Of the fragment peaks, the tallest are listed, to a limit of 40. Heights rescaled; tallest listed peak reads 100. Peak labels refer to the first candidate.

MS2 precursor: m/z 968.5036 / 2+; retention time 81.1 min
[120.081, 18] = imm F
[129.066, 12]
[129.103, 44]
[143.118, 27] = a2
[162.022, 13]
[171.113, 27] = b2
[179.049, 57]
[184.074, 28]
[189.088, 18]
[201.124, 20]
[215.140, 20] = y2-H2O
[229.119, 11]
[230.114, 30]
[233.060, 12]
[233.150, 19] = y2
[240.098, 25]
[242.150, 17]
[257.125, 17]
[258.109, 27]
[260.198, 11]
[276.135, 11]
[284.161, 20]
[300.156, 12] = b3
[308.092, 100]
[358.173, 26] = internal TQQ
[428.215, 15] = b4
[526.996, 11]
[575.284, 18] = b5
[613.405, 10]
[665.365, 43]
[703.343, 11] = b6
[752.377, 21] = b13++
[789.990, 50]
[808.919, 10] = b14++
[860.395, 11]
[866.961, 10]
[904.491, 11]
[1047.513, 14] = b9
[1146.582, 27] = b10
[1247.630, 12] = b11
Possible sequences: {"AVEQFQKTDVTQQLSTL": 0.99}
Theoretical neutral mass: 1934.9949 Da | Bond coverage: 11 of 16 | Protein: Apolipoprotein A-IV (Apoa4, P06728) | Taxon: Mus musculus | Order not fixed by the main ion series: A1-V2, K7-D9, T16-L17

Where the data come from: Derived from Mus musculus. Protease treatment was omitted before the peptides were measured. Fragmentation | HCD.